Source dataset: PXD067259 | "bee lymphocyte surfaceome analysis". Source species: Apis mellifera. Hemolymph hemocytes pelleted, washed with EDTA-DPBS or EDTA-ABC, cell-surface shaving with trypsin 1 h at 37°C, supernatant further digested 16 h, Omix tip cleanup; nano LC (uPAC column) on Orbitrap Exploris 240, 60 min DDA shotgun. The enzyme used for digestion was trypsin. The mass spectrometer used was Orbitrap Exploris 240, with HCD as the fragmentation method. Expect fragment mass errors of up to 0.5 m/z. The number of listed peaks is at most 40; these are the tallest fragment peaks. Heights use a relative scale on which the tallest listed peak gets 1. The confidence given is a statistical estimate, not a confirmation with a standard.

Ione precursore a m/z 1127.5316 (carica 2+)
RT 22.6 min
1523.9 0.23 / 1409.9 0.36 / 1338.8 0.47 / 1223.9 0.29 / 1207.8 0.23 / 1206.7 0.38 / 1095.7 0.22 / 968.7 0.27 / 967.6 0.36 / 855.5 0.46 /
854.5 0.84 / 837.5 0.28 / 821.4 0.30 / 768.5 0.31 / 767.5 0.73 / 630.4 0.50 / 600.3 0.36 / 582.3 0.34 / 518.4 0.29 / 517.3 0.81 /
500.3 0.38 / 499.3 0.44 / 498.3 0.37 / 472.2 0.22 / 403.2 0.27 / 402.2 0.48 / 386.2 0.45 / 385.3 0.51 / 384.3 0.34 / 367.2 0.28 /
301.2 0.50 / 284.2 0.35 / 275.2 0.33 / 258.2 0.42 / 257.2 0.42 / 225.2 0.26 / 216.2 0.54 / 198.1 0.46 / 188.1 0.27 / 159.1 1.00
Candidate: QSWNTNNADQQLSHLNQQK
Confidence in the match: 99%
Mods: none
Chemical formula: C93H144N32O34
Monoisotopic mass: 2253.0523 Da
Precursor error: -1.6 ppm
Intensity explained: 73%
Bond coverage: 13 of 18
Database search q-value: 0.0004
Neutral mass: 2253.049 Da
Order not shown by the fragments: Q1-S2, N4-N6, N16-Q17, Q18-K19
Peak labels: 159.1: Imm-W, 188.1: a2, 198.1: b2-H2O, 216.2: b2, 257.2: y2-H2O, 275.2: y2, 384.3: b3-H2O, 385.3: y3-H2O or b3-NH3, 402.2: b3, 498.3: b4-H2O, 499.3: y4-H2O, 517.3: y4, 518.4: y4 isotope, 600.3: b5-NH3, 630.4: y5, 767.5: y6, 768.5: y6 isotope, 837.5: y7-NH3, 854.5: y7, 855.5: y7 isotope, 967.6: y8, 968.7: y8 isotope, 1095.7: y9, 1223.9: y10, 1338.8: y11, 1409.9: y12, 1523.9: y13